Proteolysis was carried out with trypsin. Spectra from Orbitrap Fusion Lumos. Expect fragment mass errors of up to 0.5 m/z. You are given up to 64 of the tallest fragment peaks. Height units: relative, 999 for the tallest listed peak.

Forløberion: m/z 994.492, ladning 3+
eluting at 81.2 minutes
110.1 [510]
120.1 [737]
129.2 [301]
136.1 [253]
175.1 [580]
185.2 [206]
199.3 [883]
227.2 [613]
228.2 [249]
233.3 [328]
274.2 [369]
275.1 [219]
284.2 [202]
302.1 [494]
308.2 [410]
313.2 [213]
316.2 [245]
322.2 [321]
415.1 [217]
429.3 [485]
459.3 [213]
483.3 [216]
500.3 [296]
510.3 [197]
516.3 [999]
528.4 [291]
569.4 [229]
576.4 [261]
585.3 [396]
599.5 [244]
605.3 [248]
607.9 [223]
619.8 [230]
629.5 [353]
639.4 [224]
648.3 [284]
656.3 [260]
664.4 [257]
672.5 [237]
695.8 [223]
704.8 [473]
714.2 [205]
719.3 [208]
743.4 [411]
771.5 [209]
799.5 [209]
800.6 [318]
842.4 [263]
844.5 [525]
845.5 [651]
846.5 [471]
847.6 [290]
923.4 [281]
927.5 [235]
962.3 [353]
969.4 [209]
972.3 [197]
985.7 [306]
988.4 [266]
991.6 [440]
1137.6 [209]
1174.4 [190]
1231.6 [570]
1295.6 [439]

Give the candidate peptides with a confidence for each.
LLSDVQGEKIDEVFIGSC[+57.0215]M[+15.9949]TNIGHFR
Reliability: 99%
Other contenders: none found

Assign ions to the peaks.
516.3 [y(4)]; 199.3 [a(2)]; 120.1 [imm. F]; 227.2 [b(2)]; 175.1 [y(1)]; 844.5 [y(7)]; 110.1 [imm. H]; 429.3 [b(4)]; 704.8 [y(12)++ or b(13)-H2O++]; 991.6 [y(8)]; 1295.6 [y(11)]; 743.4 [y(6)]; 629.5 [y(5)]; 322.2 [y(2)]; 528.4 [b(5)]; 648.3 [y(11)++]; 842.4 [b(8)]; 576.4 [y(9)++]; 656.3 [b(6)]; 664.4 [b(12)++]; 619.8 [y(10)++]; 639.4 [b(6)-NH3]; 459.3 [y(3)]; 714.2 [b(13)++ or y(18)+++]; 510.3 [b(5)-H2O]

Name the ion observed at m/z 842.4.
m/z 842.4 is due to b(8), that is, the first 8 residues (LLSDVQGE), charge 1+.